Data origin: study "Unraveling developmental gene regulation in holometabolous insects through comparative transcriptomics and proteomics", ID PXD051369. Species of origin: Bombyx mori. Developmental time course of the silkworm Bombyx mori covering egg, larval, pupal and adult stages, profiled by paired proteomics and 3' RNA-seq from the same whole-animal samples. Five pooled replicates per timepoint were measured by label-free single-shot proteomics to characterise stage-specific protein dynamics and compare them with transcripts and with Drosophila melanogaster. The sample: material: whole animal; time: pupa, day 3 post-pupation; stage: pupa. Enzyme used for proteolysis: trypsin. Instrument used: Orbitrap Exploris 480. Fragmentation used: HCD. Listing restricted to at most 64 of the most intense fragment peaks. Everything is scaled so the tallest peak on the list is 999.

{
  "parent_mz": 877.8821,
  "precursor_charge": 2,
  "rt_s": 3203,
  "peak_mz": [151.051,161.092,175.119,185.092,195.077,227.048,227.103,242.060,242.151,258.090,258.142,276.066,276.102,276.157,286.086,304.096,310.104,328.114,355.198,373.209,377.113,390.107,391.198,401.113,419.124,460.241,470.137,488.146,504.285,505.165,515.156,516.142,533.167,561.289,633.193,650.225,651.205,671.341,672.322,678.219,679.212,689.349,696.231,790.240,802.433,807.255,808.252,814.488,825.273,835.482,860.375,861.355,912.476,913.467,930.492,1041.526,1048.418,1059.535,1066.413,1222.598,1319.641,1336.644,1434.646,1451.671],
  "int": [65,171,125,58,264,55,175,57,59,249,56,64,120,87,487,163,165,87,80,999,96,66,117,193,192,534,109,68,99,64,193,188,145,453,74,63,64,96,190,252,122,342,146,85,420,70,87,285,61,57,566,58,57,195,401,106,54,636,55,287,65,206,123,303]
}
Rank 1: (ac)-TC(cam)DNYEQLQTSPEK
ID confidence: 0.75
Marked peaks:
ion	m/z
y2 +EK	276.157
y3 +P	373.209
y4 +S	460.241
y5 +T	561.289
y6 +Q	689.349
y7 +L	802.433
y8 +Q	930.492
y9 +E	1059.535
y10 +Y	1222.598
y11 +N	1336.644
y12 +D	1451.671
b2 +(ac)-TC(cam)	304.096
b3 +D	419.124
b4 +N	533.167
b5 +Y	696.231
b6 +E	825.273
b8 +QL	1066.413
y2-H2O	258.142
y3-H2O	355.198
y6-H2O	671.341
y6-NH3	672.322
y8-H2O	912.476
y8-NH3	913.467
y9-H2O	1041.526
y12-NH3	1434.646
b2-H2O	286.086
b3-H2O	401.113
b4-H2O	515.156
b4-NH3	516.142
b5-H2O	678.219
b6-NH3	808.252
a2	276.102
int(SP)	185.092
int(PE)	227.103
int(QL)	242.151
int(C(cam)D)	276.066
int(C(cam)DN)	390.107